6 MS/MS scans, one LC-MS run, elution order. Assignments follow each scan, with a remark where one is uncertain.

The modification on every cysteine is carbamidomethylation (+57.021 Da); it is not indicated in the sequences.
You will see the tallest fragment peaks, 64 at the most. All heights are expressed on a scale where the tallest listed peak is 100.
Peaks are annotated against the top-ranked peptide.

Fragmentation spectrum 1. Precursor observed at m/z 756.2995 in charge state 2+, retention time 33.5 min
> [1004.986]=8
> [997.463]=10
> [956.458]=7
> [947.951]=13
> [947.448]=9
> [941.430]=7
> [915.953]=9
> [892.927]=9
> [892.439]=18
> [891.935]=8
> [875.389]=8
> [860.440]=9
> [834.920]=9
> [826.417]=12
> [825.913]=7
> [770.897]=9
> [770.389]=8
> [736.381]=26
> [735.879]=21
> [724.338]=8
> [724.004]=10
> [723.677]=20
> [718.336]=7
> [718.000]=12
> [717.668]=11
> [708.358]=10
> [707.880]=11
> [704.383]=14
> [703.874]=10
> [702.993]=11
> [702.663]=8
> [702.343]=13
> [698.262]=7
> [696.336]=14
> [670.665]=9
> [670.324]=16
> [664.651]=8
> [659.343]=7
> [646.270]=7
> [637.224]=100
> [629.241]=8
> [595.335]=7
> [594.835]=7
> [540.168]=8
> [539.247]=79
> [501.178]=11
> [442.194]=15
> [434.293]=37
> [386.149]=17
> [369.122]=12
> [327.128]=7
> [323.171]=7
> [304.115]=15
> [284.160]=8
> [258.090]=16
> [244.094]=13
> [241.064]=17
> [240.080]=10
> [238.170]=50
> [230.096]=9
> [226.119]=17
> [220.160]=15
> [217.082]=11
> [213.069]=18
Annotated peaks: y2-H3PO4 = 217.082; b3 = 304.115; int(QPP) = 323.171; y4-H3PO4 = 442.194; y5-H3PO4 = 539.247; y4 = 540.168; b6-NH3 = 629.241; y5 = 637.224; b6 = 646.270; b8 = 875.389
Rank 1: TSDVNETQPPQS[Phospho]E
Posterior probability: 0.90
Competing matches: none in contention

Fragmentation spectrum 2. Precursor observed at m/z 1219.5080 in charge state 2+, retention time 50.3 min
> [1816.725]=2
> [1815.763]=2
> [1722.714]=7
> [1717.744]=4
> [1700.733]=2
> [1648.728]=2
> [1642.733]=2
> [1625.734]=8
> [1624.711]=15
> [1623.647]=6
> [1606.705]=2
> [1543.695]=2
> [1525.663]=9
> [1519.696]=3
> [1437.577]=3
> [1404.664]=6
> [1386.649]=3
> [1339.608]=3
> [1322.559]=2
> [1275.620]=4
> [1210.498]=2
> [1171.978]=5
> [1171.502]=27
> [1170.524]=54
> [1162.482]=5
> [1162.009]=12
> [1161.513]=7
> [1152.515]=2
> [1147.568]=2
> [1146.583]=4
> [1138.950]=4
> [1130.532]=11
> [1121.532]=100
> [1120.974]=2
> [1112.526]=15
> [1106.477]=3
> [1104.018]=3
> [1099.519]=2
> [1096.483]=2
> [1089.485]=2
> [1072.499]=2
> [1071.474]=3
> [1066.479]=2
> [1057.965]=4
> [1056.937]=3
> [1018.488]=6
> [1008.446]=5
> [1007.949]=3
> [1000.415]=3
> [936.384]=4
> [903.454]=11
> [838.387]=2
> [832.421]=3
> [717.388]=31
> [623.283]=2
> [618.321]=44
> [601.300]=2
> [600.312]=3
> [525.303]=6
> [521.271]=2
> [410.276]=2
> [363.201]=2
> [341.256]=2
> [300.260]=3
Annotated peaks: b3 = 341.256; y3 = 363.201; b4-H3PO4 = 410.276; y5 = 521.271; b5-H3PO4 = 525.303; y6-H2O = 600.312; y6-NH3 = 601.300; y6 = 618.321; b5 = 623.283; y7 = 717.388; y8 = 832.421; y9 = 903.454; b8-H3PO4 = 936.384; y10 = 1018.488; y19-H3PO4^2 = 1056.937; y20-H3PO4^2 = 1106.477; y11 = 1146.583; prec-H3PO4^2 = 1170.524; prec-H2O^2 = 1210.498; y12 = 1275.620; b11-H3PO4 = 1322.559; y13-H2O = 1386.649; y13 = 1404.664; b12-H3PO4 = 1437.577; y14 = 1519.696; b14-H3PO4 = 1623.647; y15 = 1648.728; y16-H3PO4 = 1717.744; b15-H3PO4 = 1722.714; y16 = 1815.763
Rank 1: KVLS[Phospho]DS[Phospho]EDEEKDADVPGTSTR
Posterior probability: 0.99
Competing matches: none in contention

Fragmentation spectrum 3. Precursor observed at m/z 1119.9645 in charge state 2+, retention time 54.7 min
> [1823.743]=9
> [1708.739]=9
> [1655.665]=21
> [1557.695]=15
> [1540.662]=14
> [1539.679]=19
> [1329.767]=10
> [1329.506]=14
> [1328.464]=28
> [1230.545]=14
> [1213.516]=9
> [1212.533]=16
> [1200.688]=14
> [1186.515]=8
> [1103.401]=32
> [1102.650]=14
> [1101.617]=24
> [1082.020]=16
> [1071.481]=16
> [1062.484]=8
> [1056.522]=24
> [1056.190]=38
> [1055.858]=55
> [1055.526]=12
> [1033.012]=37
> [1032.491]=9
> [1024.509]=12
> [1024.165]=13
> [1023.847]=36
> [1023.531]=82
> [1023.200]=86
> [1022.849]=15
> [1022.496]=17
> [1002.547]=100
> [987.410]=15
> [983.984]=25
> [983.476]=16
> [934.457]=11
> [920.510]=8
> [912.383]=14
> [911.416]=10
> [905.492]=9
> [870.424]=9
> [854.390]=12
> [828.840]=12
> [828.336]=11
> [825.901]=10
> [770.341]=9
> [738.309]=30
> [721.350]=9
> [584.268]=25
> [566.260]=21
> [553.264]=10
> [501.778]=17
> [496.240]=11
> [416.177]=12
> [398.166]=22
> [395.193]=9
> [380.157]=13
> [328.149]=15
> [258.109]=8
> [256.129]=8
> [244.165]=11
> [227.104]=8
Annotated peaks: y2 = 244.165; int(ASP) = 256.129; b3 = 258.109; int(PET) = 328.149; int(PAPE) = 395.193; b5-H2O = 398.166; b5 = 416.177; int(PAPET) = 496.240; int(PETPQ) = 553.264; b7-H2O = 566.260; b7 = 584.268; y6 = 738.309; y14^2 = 828.336; y14^2 13C = 828.840; b10 = 911.416; y16^2 = 912.383; y9 = 1103.401; y11-H3PO4 = 1230.545; y14-H3PO4 = 1557.695; y14 = 1655.665; y16 = 1823.743
Rank 1: EGAASPAPETPQPTS[Phospho]PETS[Phospho]PK
Posterior probability: 0.70
Competing matches: EGAASPAPETPQPT[Phospho]SPETS[Phospho]PK - 0.10; EGAASPAPETPQPTS[Phospho]PET[Phospho]SPK - 0.05
The fragments leave the site open.

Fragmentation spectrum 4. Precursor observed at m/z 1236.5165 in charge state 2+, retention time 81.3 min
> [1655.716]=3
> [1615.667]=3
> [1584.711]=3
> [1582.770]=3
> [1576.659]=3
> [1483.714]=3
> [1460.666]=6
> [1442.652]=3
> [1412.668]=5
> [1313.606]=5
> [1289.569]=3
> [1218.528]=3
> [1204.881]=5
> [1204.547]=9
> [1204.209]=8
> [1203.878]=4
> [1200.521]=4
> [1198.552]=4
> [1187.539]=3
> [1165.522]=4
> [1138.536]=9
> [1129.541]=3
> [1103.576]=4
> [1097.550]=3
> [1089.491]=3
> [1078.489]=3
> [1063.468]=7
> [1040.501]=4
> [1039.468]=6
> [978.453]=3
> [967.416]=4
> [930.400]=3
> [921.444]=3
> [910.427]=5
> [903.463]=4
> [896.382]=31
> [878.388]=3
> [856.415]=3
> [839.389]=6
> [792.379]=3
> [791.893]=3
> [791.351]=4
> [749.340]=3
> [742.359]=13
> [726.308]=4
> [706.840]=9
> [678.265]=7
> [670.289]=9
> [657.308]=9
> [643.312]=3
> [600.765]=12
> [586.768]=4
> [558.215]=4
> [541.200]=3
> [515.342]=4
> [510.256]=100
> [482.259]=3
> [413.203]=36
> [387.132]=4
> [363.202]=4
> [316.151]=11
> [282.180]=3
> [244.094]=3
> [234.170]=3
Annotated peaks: b3 = 244.094; int(PAL) = 282.180; y3 = 316.151; int(PPPA) = 363.202; int(PEC) = 387.132; y4 = 413.203; int(PALAE) = 482.259; y5 = 510.256; b6 = 558.215; y6 = 670.289; b8 = 726.308; b9 = 839.389; y8 = 896.382; b10 = 910.427; y9 = 967.416; b11 = 1039.468; y11 = 1165.522; prec-H3PO4^2 = 1187.539; b16 = 1576.659
Rank 1: DGAEGQPALAETS[Phospho]PTAPECPPPAE
Posterior probability: 0.85
Competing matches: DGAEGQPALAET[Phospho]SPTAPECPPPAE - 0.10
The fragments leave the site open.

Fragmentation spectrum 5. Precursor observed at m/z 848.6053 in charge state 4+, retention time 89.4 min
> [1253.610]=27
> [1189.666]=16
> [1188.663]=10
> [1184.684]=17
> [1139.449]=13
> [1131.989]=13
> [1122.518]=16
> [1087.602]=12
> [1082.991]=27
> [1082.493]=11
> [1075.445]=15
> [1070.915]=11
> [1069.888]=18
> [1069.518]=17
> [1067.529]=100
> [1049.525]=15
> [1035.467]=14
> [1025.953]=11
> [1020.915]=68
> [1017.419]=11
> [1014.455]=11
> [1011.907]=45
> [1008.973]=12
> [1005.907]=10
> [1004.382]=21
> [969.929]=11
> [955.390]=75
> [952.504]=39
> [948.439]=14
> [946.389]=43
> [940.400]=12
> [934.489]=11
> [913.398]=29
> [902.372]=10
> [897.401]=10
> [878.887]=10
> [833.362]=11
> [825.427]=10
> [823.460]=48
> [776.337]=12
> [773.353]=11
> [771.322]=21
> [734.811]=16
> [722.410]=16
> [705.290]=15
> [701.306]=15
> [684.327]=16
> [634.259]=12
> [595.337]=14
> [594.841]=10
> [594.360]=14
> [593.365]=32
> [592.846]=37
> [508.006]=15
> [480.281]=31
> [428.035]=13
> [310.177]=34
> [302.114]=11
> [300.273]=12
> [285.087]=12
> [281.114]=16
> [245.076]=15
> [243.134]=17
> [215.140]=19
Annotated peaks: int(EL-CO) = 215.140; int(EL) = 243.134; int(DE) = 245.076; int(WD) = 302.114; y2 = 310.177; y4 = 480.281; y5 = 593.365; y6 = 722.410; y7 = 823.460; b17-H3PO4^2 = 833.362; y8-H2O = 934.489; y8 = 952.504; b19-H3PO4^2 = 955.390; b19^2 = 1004.382; b20-H3PO4^2 = 1020.915; y17-NH3^2 = 1025.953; y9-H2O = 1049.525; y9 = 1067.529; b20^2 = 1069.888; b12-H3PO4 = 1139.449; y10 = 1253.610
Rank 1: S[Phospho]STHGEAAAETDSRPADEDMWDETELGLYK
Posterior probability: 0.50
Competing matches: SS[Phospho]THGEAAAETDSRPADEDMWDETELGLYK - 0.20; SST[Phospho]HGEAAAETDSRPADEDMWDETELGLYK - 0.10
The fragments leave the site open.

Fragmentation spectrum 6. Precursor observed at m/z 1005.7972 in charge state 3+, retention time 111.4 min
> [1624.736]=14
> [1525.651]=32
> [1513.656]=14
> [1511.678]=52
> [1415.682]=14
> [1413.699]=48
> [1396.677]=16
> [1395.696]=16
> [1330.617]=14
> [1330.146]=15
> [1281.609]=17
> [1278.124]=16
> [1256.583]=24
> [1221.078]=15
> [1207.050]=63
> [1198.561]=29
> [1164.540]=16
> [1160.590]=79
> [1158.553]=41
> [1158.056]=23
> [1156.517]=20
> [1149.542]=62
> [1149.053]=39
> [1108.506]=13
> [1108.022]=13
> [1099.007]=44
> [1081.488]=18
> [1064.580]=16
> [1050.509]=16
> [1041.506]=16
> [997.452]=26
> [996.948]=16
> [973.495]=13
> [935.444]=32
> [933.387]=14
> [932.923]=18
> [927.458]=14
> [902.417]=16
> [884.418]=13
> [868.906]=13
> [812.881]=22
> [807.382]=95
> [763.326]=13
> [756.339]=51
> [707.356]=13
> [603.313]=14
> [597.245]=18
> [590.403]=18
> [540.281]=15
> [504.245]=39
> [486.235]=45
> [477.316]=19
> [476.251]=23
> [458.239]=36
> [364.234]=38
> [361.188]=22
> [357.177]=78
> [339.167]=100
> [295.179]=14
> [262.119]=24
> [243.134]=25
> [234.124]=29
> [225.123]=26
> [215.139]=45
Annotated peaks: a2 = 215.139; b2-H2O = 225.123; int(NF-CO) = 234.124; b2 = 243.134; int(NF) = 262.119; b3-H2O = 339.167; b3 = 357.177; int(NFV) = 361.188; a4 = 476.251; b4-H2O = 486.235; b4 = 504.245; y4 = 597.245; b5 = 603.313; y12-H3PO4^2 = 707.356; y12^2 = 756.339; y6 = 807.382; y13^2 = 812.881; y15-NH3^2 = 932.923; y7 = 935.444; y16-H2O^2 = 996.948; y16-H2O^2 13C = 997.452; y18^2 = 1099.007; y19^2 = 1156.517; y20-H3PO4^2 = 1158.056; y20-H3PO4^2 13C = 1158.553; y9 = 1160.590; y20^2 = 1207.050; y21^2 = 1256.583; y12-H3PO4 = 1413.699; y12 = 1511.678
Rank 1: ELNFVTDSVEQELPSS[Phospho]PKQPICFDR
Posterior probability: 0.90
Competing matches: ELNFVTDSVEQELPS[Phospho]SPKQPICFDR - 0.10
The fragments leave the site open.

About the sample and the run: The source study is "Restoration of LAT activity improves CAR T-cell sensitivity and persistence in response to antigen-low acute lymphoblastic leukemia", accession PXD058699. The sample analysed here came from Homo sapiens. Sample conditions: strain: Jurkat (CD22BBz CAR clone) co-incubated with NALM6; material: cells; time: 15 min co-incubation; extract: phosphopeptides (TiO2 and Fe-NTA enrichment); fraction: high pH fraction 5. Digestion protease: trypsin. Fragmentation was carried out by HCD, with Q Exactive HF-X as the instrument.